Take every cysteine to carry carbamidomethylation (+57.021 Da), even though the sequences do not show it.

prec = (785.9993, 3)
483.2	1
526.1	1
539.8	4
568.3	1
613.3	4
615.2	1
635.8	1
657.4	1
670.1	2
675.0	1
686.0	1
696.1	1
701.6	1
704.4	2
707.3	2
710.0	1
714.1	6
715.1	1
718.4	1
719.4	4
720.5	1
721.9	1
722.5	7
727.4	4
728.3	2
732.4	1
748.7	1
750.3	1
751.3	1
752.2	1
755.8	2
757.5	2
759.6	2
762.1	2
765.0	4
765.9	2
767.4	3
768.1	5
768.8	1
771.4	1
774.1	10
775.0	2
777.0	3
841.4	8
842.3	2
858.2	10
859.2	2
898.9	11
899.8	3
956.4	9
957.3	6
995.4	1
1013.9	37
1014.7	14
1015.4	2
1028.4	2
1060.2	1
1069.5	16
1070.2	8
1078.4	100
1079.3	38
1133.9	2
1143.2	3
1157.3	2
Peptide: AEEDDDDLDLFGEETEEEKK
How sure: probable, 90%
Could also be: none found
Modifications: none
Chemical formula: C97H146N22O46
Monoisotopic mass: 2354.9762 Da
Precursor mass error: -0.0 ppm
Cleavages seen: 8 of 19
Measured neutral mass: 2354.976 Da
Annotated peaks:
483.2	1 <?>
526.1	1 <?>
539.8	4 <y9++>
568.3	1 <?>
613.3	4 <y10++>
615.2	1 <?>
635.8	1 <?>
657.4	1 <?>
670.1	2 <?>
675.0	1 <?>
686.0	1 <?>
696.1	1 <?>
701.6	1 <?>
704.4	2 <?>
707.3	2 <?>
710.0	1 <?>
714.1	6 <?>
715.1	1 <?>
718.4	1 <?>
719.4	4 <?>
720.5	1 <?>
721.9	1 <?>
722.5	7 <?>
727.4	4 <y12++>
728.3	2 <?>
732.4	1 <?>
748.7	1 <?>
750.3	1 <?>
751.3	1 <?>
752.2	1 <?>
755.8	2 <?>
757.5	2 <?>
759.6	2 <?>
762.1	2 <?>
765.0	4 <?>
765.9	2 <?>
767.4	3 <?>
768.1	5 <?>
768.8	1 <?>
771.4	1 <?>
774.1	10 <?>
775.0	2 <?>
777.0	3 <?>
841.4	8 <y14++>
842.3	2 <?>
858.2	10 <?>
859.2	2 <?>
898.9	11 <y15++>
899.8	3 <?>
956.4	9 <y16++>
957.3	6 <?>
995.4	1 <?>
1013.9	37 <y17++>
1014.7	14 <?>
1015.4	2 <?>
1028.4	2 <?>
1060.2	1 <?>
1069.5	16 <y18-H2O++>
1070.2	8 <?>
1078.4	100 <y9 or y18++>
1079.3	38 <?>
1133.9	2 <?>
1143.2	3 <y19++>
1157.3	2 <?>

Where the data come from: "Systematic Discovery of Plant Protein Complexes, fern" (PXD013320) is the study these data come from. The sample is from Ceratopteris richardii. Sample conditions: run type: fraction series; material: frond extract; extract: native extract, size exclusion chromatography. Protease: trypsin. Mass spectrometer: Orbitrap Fusion. Fragment m/z values are accurate only to about 0.5.